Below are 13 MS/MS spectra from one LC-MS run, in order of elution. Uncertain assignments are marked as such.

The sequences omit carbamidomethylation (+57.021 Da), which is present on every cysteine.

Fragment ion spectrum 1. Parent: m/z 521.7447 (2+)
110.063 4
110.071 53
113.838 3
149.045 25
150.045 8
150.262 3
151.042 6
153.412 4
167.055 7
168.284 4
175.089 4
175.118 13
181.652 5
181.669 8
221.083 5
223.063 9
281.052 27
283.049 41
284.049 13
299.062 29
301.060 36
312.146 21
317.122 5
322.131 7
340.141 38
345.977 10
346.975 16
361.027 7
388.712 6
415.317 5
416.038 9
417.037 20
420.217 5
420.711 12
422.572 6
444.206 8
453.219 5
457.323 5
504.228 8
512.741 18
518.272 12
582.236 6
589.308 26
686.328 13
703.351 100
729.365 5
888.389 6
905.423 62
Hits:
#1 HW(+15.99)NAGANTR | 75%
Fragment assignments: 110.071 immonium H, 175.118 y1, 312.146 a2, 322.131 b2-H2O, 340.141 b2, 444.206 y8-H2O²⁺, 453.219 y8²⁺, 512.741 p-H2O²⁺, 518.272 y5, 582.236 b5, 589.308 y6, 686.328 y7-NH3, 703.351 y7, 888.389 y8-NH3, 905.423 y8

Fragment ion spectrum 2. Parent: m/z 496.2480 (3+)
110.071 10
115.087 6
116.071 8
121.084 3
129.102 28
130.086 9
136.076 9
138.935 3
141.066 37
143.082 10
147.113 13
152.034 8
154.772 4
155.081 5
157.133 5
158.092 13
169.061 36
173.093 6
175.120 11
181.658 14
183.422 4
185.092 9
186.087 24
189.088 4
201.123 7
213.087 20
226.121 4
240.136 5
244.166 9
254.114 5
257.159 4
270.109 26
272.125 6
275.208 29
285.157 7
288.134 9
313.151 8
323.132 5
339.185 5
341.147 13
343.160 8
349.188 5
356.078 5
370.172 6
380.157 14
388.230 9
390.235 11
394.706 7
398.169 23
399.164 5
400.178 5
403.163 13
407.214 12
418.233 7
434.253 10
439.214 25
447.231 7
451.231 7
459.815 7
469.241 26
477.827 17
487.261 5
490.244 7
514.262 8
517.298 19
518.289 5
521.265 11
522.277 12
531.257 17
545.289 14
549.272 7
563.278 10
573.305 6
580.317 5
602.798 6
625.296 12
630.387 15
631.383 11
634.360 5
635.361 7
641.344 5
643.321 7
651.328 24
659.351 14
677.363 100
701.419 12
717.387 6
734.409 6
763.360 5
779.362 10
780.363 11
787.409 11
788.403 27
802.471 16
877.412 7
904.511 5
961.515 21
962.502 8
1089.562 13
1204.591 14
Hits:
#1 ANPDGAGVQPW(+3.99)DKK | 90%
Intensity explained: 44%
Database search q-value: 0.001
Protein match: Probable fatty oxidation protein FadB (fadB, O53872)
Fragment assignments: 129.102 y1-H2O, 130.086 y1-NH3, 147.113 y1, 158.092 a2, 169.061 b2-NH3, 186.087 b2, 270.109 int(PDG), 275.208 y2, 285.157 int(GVQ), 339.185 y5²⁺, 341.147 int(PDGA), 370.172 a4, 380.157 b4-H2O, 390.235 y3, 398.169 b4, 403.163 int(PW(+3.99)D), 490.244 p-H2O³⁺, 531.257 int(PW(+3.99)DK), 545.289 y10²⁺, 563.278 y4-NH3, 602.798 y11²⁺, 651.328 y12²⁺, 659.351 y5-H2O, 677.363 y5, 787.409 y6-H2O, 961.515 y8, 1089.562 y10, 1204.591 y11

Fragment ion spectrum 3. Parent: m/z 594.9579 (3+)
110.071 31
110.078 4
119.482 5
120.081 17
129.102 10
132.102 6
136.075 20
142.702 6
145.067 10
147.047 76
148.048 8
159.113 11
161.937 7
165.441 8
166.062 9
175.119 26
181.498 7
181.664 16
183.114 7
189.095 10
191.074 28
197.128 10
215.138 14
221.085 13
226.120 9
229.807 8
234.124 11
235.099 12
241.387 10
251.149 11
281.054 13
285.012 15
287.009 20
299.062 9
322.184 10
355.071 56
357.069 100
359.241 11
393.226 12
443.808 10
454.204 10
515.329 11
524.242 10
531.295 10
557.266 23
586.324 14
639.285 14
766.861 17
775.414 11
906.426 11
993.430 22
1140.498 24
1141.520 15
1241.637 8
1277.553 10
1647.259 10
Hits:
#1 IHAAIHFDDLQW(+31.99)ER | 80%
Fragment assignments: 110.071 immonium H, 120.081 immonium F, 175.119 y1, 251.149 b2, 322.184 b3, 393.226 b4, 557.266 y13³⁺, 639.285 y9²⁺, 766.861 y12²⁺, 993.430 y7, 1140.498 y8, 1277.553 y9

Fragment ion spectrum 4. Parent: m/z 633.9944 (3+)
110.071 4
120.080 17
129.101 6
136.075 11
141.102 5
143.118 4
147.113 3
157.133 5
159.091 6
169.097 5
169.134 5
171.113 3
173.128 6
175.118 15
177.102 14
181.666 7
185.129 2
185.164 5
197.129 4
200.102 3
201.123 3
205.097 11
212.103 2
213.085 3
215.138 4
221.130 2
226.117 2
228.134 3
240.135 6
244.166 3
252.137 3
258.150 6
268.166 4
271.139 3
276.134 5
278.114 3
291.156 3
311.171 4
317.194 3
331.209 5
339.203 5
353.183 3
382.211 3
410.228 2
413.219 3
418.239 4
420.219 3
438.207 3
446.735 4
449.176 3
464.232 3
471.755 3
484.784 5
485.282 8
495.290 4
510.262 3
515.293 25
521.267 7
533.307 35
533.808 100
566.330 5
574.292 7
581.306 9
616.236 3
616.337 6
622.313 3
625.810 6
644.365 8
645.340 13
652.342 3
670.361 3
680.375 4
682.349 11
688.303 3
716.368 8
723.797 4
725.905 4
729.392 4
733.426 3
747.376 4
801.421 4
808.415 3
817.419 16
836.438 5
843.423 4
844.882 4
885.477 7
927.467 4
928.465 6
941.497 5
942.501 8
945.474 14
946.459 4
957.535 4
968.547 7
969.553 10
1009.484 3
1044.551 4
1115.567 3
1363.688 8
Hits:
#1 GFAPAAAAQAVQTAAQN(+0.98)GVR | 95%
Intensity explained: 23%
Protein match: PPE family protein PPE18 (PPE18, L7N675)
Fragment assignments: 120.080 immonium F, 175.118 y1, 177.102 a2, 205.097 b2, 240.135 int(APA), 271.139 int(AAQ), 276.134 b3, 311.171 int(APAA), 331.209 y3, 382.211 int(PAAAA), 464.232 y9-H2O²⁺, 574.292 y5, 622.313 y12²⁺, 645.340 y6, 716.368 y7, 817.419 y8, 927.467 y9-H2O, 945.474 y9, 1044.551 y10, 1115.567 y11

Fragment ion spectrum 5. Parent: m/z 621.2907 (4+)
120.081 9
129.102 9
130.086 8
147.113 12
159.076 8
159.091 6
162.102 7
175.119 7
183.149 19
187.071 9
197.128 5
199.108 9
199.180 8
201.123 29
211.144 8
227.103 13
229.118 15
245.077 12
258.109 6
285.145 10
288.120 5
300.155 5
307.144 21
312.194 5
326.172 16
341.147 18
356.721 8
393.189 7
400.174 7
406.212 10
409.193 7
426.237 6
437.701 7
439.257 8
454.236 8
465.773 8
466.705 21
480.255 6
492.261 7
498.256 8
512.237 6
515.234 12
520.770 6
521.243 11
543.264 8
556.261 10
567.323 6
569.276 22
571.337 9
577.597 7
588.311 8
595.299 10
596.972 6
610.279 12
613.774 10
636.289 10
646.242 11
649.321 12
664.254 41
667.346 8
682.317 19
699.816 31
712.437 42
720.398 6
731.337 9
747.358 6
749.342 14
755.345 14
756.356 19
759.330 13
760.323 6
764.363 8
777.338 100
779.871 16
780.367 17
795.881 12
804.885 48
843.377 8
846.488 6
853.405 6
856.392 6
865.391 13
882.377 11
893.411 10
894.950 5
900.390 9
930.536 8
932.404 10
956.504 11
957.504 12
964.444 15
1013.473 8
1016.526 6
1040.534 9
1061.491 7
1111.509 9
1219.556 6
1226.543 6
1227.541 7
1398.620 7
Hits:
#1 DAIPENLPPLTADFAEDKDVCK and an aluminium ion in place of three protons (+23.958 Da), position not fixed by the fragments | 90%
Protein match: Albumin (ALB, P02769)
Fragment assignments: 120.081 immonium F, 129.102 y1-H2O, 130.086 y1-NH3, 147.113 y1, 159.076 a2, 183.149 int(IP-CO), 187.071 b2, 211.144 int(IP), 245.077 int(ED), 288.120 int(TAD), 300.155 b3, 307.144 y2, 312.194 int(PLT), 406.212 y3, 498.256 int(PLTAD), 521.243 y4, 556.261 y9²⁺, 569.276 y15³⁺, 613.774 y10²⁺, 646.242 b6-H2O, 664.254 b6, 699.816 y12²⁺, 747.358 y13-H2O²⁺, 749.342 a7, 756.356 y13²⁺, 759.330 b7-H2O, 764.363 y6, 777.338 b7, 795.881 y14-H2O²⁺, 804.885 y14²⁺, 853.405 y15²⁺, 893.411 y7, 964.444 y8, 1111.509 y9, 1226.543 y10, 1227.541 y10 iso1, 1398.620 y12

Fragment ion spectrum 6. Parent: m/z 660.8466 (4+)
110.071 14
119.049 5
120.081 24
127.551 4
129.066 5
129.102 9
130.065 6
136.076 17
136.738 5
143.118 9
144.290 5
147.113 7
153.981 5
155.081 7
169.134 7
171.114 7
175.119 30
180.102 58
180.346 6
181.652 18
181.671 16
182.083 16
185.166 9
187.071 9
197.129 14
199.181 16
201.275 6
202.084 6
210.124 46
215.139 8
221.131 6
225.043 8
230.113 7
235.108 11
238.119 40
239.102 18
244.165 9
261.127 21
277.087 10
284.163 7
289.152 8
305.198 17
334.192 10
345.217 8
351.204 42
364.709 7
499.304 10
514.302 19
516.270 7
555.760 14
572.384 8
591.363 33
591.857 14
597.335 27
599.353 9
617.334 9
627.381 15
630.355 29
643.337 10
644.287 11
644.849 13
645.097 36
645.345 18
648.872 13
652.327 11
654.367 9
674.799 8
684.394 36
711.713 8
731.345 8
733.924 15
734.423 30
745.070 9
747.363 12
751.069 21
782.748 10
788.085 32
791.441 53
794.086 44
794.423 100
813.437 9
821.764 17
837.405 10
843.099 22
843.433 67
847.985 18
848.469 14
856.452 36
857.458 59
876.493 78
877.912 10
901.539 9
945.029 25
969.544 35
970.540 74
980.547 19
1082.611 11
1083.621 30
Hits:
#1 LM(+15.99)ETW(+3.99)AHGLDVADALGVIRPATQR | 85%
Intensity explained: 36%
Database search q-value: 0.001
Protein match: Uncharacterized protein Rv0036c (Rv0036c, P9WM91)
Fragment assignments: 110.071 immonium H, 175.119 y1, 197.129 b2-CH4SO, 261.127 b2, 364.709 y6²⁺, 499.304 y9²⁺, 591.363 y11²⁺, 630.355 y18³⁺, 644.849 p-CH4SO⁴⁺, 645.097 p-CH4SO⁴⁺ iso1, 645.345 p-CH4SO⁴⁺ iso2, 648.872 y12²⁺, 684.394 y13²⁺, 733.924 y14²⁺, 751.069 y21³⁺, 791.441 y15²⁺, 794.086 y22³⁺, 794.423 y22³⁺ iso1, 843.099 y23³⁺, 847.985 y16²⁺, 876.493 y17²⁺, 945.029 y18²⁺, 980.547 y19²⁺

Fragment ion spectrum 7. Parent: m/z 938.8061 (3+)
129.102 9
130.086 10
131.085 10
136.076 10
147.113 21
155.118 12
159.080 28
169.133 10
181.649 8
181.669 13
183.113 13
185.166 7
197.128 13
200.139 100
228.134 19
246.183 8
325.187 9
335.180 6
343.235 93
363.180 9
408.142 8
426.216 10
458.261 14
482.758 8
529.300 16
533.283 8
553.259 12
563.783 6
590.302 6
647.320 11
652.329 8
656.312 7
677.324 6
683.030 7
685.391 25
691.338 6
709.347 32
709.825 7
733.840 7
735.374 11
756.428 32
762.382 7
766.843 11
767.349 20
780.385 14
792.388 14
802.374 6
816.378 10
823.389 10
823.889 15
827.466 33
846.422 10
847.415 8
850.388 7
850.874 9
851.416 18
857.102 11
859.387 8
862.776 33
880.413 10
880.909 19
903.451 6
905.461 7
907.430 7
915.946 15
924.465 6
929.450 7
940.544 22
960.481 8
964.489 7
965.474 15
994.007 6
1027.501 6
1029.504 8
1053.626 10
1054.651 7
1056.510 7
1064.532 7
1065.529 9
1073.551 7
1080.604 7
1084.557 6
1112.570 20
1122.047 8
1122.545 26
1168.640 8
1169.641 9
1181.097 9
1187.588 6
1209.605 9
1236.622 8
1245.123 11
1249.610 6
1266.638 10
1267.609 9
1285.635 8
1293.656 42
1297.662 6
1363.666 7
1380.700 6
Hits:
#1 NLPAGHGLNAQTGVYEDLLAAGVADPVK with an aluminium ion in place of three protons (+23.958 Da); the site is not settled | 90%
Protein match: Chaperonin GroEL 2 (groEL2, P9WPE7)
Fragment assignments: 129.102 y1-H2O, 130.086 y1-NH3, 136.076 immonium Y, 147.113 y1, 200.139 a2, 228.134 b2, 246.183 y2, 325.187 b3, 343.235 y3, 363.180 int(PAGH), 458.261 y4, 529.300 y5, 533.283 int(PAGHGL), 590.302 b6, 647.320 b7, 652.329 y13-H2O²⁺, 685.391 y7, 756.428 y8, 792.388 y15²⁺, 823.889 b16²⁺, 827.466 y9, 940.544 y10, 1053.626 y11, 1056.510 b11-NH3, 1065.529 b21²⁺, 1073.551 b11, 1084.557 y21²⁺, 1168.640 y12, 1169.641 y12 iso1, 1236.622 y25-H2O²⁺, 1285.635 y26-NH3²⁺

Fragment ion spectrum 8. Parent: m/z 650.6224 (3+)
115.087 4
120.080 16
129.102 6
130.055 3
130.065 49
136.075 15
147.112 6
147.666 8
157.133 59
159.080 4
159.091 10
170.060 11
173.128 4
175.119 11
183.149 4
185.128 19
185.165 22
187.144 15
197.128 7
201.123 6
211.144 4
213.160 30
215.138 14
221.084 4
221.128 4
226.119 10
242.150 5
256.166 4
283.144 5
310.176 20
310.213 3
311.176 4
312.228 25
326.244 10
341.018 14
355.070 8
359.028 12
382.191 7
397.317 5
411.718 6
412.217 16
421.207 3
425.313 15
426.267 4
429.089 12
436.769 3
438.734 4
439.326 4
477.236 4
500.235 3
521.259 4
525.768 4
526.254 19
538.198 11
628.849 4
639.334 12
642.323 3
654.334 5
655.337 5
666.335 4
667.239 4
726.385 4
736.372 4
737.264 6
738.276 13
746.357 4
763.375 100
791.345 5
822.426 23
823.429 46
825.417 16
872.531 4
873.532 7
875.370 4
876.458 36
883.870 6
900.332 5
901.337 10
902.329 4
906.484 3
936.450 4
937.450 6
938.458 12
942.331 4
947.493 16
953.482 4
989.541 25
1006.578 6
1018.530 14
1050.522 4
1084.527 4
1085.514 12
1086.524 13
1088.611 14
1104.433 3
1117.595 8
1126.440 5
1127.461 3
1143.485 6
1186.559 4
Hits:
#1 AIADIEAYPQWISEYK with an iron(III) ion in place of three protons (+52.911 Da) (unlocalised) | 75%
Fragment assignments: 129.102 y1-H2O, 136.075 immonium Y, 147.112 y1, 157.133 a2, 159.091 immonium W, 185.128 b2, 256.166 b3, 310.176 y2, 421.207 y3-H2O, 477.236 y7²⁺, 525.768 y8²⁺, 526.254 y4, 639.334 y5, 737.264 b7, 825.417 y6, 900.332 b8, 936.450 y7-NH3, 953.482 y7, 1050.522 y8

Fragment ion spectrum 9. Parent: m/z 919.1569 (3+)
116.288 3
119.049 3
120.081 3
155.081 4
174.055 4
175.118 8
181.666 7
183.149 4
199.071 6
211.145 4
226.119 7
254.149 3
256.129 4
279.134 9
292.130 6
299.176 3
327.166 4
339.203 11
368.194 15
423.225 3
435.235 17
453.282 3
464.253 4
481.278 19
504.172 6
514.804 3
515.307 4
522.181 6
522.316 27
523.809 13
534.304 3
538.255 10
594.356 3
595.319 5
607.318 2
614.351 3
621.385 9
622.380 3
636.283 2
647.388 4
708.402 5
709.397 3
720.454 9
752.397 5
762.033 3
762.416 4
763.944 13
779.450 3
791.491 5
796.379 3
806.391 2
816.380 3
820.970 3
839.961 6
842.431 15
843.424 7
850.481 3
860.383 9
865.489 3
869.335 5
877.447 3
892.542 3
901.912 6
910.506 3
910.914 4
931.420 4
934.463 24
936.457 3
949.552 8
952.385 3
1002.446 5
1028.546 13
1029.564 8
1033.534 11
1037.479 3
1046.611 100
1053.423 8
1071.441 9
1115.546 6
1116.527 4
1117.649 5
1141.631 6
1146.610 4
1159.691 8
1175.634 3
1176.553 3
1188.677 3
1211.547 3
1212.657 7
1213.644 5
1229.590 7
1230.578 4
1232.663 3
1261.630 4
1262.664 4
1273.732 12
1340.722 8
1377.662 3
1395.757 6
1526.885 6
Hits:
#1 TW(+3.99)DDPQIAALNPGVNLPGTAVVPLHR | 90%
Intensity explained: 52%
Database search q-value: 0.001
Protein match: Phosphate-binding protein PstS 1 (pstS1, P9WGU1)
Fragment assignments: 155.081 int(PG), 175.118 y1, 183.149 int(LP-CO), 211.145 int(LP), 226.119 int(PQ), 254.149 int(PGV), 256.129 int(PGT), 292.130 b2, 327.166 int(PGTA), 339.203 int(PQI), 368.194 int(NPGV), 481.278 int(PQIAA), 504.172 b4-H2O, 514.804 y10-H2O²⁺, 515.307 y10-H2O²⁺ iso1, 522.181 b4, 522.316 y4, 523.809 y10²⁺, 621.385 y5, 720.454 y6, 763.944 y15²⁺, 791.491 y7, 820.970 y16²⁺, 860.383 b7, 892.542 y8, 931.420 b8, 949.552 y9, 1002.446 b9, 1046.611 y10, 1115.546 b10, 1117.649 y22²⁺, 1159.691 y11, 1229.590 b11, 1232.663 y24²⁺, 1273.732 y12, 1526.885 y15

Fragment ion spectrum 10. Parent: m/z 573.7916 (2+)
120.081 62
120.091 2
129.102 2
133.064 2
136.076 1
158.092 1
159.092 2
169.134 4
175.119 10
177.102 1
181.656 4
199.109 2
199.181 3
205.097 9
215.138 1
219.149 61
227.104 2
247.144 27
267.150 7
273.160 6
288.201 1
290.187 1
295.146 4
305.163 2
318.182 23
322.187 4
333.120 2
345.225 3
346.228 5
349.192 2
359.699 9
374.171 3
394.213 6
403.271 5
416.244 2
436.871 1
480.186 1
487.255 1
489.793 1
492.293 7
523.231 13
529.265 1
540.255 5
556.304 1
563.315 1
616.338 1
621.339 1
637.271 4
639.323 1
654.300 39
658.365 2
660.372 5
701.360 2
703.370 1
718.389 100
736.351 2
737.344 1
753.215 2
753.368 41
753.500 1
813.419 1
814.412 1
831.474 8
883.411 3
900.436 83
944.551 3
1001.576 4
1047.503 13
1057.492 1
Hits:
#1 VFFVNW(+31.99)FR | 90%
Intensity explained: 61%
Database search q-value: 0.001
Protein match: Phosphoenolpyruvate carboxykinase [GTP] (pckG, P9WIH3)
Fragment assignments: 120.081 immonium F, 158.092 y1-NH3, 159.092 immonium W, 175.119 y1, 219.149 a2, 247.144 b2, 267.150 int(FF-CO), 295.146 int(FF), 305.163 y2-NH3, 322.187 y2, 333.120 int(NW(+31.99)), 394.213 b3, 480.186 int(NW(+31.99)F), 523.231 y3-NH3, 540.255 y3, 637.271 y4-NH3, 654.300 y4, 753.368 y5, 883.411 y6-NH3, 900.436 y6, 1047.503 y7

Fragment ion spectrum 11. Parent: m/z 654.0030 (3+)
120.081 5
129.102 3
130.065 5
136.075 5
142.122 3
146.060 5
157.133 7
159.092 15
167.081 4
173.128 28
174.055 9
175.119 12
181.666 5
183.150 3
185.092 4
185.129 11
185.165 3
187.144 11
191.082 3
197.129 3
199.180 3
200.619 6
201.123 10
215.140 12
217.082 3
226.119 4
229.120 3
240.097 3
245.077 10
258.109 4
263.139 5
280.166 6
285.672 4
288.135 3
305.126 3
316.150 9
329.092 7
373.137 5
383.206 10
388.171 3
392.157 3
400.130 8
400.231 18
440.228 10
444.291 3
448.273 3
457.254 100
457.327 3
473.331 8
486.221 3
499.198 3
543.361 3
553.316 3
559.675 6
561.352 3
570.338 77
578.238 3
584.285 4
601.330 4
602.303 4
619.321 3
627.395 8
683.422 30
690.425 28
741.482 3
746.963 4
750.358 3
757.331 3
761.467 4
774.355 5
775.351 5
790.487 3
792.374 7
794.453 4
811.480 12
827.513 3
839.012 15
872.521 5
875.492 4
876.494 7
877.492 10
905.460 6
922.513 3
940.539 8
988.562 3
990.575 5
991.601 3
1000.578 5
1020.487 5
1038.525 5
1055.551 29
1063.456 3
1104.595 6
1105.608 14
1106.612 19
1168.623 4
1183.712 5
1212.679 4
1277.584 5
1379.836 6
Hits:
#1 ITWSNW(+3.99)IDEQLLGPQR | 85%
Intensity explained: 57%
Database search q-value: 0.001
Protein match: Conserved protein (Rv0831c, O53842)
Fragment assignments: 159.092 immonium W, 175.119 y1, 187.144 a2, 197.129 b2-H2O, 200.619 y3²⁺, 201.123 int(ID-CO), 215.140 b2, 217.082 int(DE-CO), 226.119 int(PQ), 229.120 int(ID), 240.097 int(EQ-H2O), 245.077 int(DE), 258.109 int(EQ), 285.672 y5²⁺, 288.135 int(TW), 305.126 int(NW(+3.99)), 373.137 int(DEQ), 383.206 b3-H2O, 392.157 int(SNW(+3.99)), 400.231 y3, 440.228 y4-NH3, 457.254 y4, 486.221 int(IDEQ), 553.316 y5-NH3, 570.338 y5, 578.238 int(WSNW(+3.99)), 584.285 b5-H2O, 602.303 b5, 683.422 y6, 774.355 b6-H2O, 775.351 b6-NH3, 792.374 b6, 794.453 y7-NH3, 811.480 y7, 905.460 b7, 922.513 y8-H2O, 940.539 y8, 1020.487 b8, 1038.525 y9-NH3, 1055.551 y9, 1168.623 y10, 1277.584 b10

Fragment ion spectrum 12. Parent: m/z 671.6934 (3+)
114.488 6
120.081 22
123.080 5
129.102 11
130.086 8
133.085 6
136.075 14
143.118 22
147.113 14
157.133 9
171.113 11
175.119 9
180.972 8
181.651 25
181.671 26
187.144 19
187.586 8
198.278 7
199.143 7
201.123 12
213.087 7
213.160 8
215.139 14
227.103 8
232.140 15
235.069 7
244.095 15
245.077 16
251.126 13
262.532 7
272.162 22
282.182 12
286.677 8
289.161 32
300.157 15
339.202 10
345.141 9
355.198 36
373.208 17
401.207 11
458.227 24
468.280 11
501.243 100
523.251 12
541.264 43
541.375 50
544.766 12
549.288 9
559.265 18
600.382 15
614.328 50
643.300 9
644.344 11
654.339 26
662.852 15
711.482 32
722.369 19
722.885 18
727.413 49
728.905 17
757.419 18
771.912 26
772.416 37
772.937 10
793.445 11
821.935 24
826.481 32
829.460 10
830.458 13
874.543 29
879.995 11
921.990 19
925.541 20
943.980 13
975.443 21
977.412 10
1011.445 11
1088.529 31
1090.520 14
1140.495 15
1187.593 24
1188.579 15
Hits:
#1 VAEEAGPDALIVVLLPDGGR and a sodium ion in place of a proton (+21.982 Da), position not fixed by the fragments | 90%
Protein match: Probable cystathionine beta-synthase Rv1077 (cbs, P9WP51)
Fragment assignments: 143.118 a2, 171.113 b2, 175.119 y1, 232.140 y2, 251.126 y5²⁺, 272.162 a3, 289.161 y3, 300.157 b3, 355.198 y7-H2O²⁺, 501.243 y5, 614.328 y6, 727.413 y7, 728.905 y14²⁺, 757.419 y15²⁺, 826.481 y8, 921.990 y18²⁺, 925.541 y9, 975.443 b10, 1088.529 b11, 1187.593 b12

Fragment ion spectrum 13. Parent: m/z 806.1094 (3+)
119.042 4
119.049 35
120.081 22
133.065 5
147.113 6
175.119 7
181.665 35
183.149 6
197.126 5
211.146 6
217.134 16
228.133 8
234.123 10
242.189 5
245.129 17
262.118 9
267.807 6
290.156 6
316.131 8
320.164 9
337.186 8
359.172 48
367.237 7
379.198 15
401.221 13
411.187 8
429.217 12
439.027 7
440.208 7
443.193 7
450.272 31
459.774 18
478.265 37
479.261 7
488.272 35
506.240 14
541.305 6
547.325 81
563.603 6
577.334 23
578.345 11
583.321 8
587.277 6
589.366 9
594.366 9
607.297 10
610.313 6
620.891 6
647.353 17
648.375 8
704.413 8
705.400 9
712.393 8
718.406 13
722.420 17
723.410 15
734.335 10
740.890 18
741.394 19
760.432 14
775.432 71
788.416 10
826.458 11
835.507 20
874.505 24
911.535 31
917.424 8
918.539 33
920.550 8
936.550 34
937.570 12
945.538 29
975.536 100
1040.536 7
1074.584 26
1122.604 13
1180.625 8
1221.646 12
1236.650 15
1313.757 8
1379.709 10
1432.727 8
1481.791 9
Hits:
#1 QPLGVVAGITPFNFPAM(+15.99)IPLW(+3.99)K | 90%
Intensity explained: 58%
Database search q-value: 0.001
Protein match: methylmalonate-semialdehyde dehydrogenase (CoA acylating) (mmsA, O53816)
Fragment assignments: 120.081 immonium F, 147.113 y1, 183.149 int(PL-CO), 211.146 int(PL), 217.134 int(PF-CO), 228.133 int(VAG), 234.123 int(FN-CO), 245.129 int(PF), 262.118 int(FN), 316.131 int(PAM(+15.99)), 320.164 y2-NH3, 337.186 y2, 359.172 int(PFN), 367.237 int(PLGV), 379.198 b4-NH3, 401.221 int(PLW(+3.99)), 429.217 int(PAM(+15.99)I), 450.272 y3, 478.265 b5-NH3, 488.272 y8²⁺, 506.240 int(PFNF), 547.325 y4, 577.334 b6-NH3, 594.366 b6, 610.313 y10-NH3²⁺, 648.375 b7-NH3, 704.413 b8-H2O, 705.400 b8-NH3, 722.420 b8, 740.890 y12²⁺, 741.394 y12²⁺ iso1, 835.507 b9, 911.535 y8-CH4SO, 918.539 b10-H2O, 936.550 b10, 975.536 y8, 1122.604 y9, 1236.650 y10

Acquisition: Material from Mycobacterium tuberculosis H37Rv was analysed. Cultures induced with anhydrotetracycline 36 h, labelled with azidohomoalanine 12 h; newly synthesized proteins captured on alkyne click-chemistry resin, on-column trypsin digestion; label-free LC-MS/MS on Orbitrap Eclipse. Enzyme used for proteolysis: trypsin. The data come from Orbitrap Eclipse.